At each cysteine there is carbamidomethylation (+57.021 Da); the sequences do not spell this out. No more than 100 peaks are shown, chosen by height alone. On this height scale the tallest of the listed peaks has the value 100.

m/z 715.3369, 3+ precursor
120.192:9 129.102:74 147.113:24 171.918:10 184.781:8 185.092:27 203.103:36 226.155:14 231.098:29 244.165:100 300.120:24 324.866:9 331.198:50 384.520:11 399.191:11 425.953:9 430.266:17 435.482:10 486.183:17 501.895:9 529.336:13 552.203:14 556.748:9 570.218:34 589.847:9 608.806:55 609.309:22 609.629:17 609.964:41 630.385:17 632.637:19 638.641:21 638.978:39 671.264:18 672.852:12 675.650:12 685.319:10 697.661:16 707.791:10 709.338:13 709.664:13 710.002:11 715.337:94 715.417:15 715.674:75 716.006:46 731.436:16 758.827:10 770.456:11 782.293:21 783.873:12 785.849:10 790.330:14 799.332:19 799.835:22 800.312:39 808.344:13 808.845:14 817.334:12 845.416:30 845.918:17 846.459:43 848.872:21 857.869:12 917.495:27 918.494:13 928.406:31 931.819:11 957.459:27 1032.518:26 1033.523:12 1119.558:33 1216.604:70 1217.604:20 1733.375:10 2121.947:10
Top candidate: TESHDTEKPSDADTTVVSPK
Confidence: very high
PTMs: none | Monoisotopic mass: 2142.9917 Da | Precursor error: -1.3 ppm | Bond coverage: 18 of 19 | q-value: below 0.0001 | Source protein: Venom dipeptidyl peptidase 4 (LOC113501552, A0A7E5WD01) | Position in protein: 233-252 | Organism: Trichoplusia ni
What each peak is:
- y1-H2O, 129.102
- y1, 147.113
- internal PS, 185.092
- a2, 203.103
- y2-H2O, 226.155
- b2, 231.098
- y2, 244.165
- b3-H2O, 300.120
- y3, 331.198
- y4, 430.266
- internal PSDAD, 486.183
- y5, 529.336
- b5-H2O, 552.203
- b10^2, 556.748
- b5, 570.218
- y12^2, 608.806
- y12^2 isotope, 609.309
- y17^3, 609.629
- y6, 630.385
- y18^3, 638.641
- y18^3 isotope, 638.978
- b6, 671.264
- y13^2, 672.852
- precursor-H2O^3, 709.338
- precursor-NH3^3, 709.664
- precursor-NH3^3 isotope, 710.002
- precursor^3, 715.337
- precursor^3 isotope, 715.674
- precursor^3 2nd isotope, 716.006
- y7, 731.436
- b7-H2O, 782.293
- b15-H2O^2, 799.332
- b15-NH3^2, 799.835
- b7, 800.312
- b15^2, 808.344
- b15^2 isotope, 808.845
- y16^2, 845.416
- y16^2 isotope, 845.918
- y8, 846.459
- b16-H2O^2, 848.872
- b16^2, 857.869
- y9, 917.495
- y9 isotope, 918.494
- b8, 928.406
- y18^2, 957.459
- y10, 1032.518
- y10 isotope, 1033.523
- y11, 1119.558
- y12, 1216.604
- y12 isotope, 1217.604

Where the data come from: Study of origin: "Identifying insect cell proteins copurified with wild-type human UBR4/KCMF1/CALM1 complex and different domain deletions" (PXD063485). Species sampled: Trichoplusia ni. Experimental condition: strain: High Five cells; material: purified recombinant human UBR4/KCMF1/CALM1 complex with copurified insect proteins; extract: HisTrap affinity and size-exclusion purification. Cleaved with trypsin. MS/MS on Orbitrap Exploris 480, fragmentation by HCD.